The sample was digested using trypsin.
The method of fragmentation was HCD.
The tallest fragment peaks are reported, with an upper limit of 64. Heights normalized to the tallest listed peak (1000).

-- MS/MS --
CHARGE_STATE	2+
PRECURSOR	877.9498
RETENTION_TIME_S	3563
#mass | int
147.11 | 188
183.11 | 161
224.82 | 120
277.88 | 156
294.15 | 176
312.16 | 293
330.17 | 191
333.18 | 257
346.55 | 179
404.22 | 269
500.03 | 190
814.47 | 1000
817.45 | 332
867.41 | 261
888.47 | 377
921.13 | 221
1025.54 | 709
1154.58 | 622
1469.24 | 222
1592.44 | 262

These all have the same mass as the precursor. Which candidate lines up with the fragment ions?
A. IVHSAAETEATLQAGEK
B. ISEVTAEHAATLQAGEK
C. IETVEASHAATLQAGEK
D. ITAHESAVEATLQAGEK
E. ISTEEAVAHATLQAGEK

The answer is B.

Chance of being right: 99%
Fragment ions: y10 (1025.54), y11 (1154.58), y9 (888.47), y8 (817.45), b3-H2O (312.16), y4 (404.22), b8 (867.41), y3 (333.18), b3 (330.17), y1 (147.11), b2-H2O (183.11)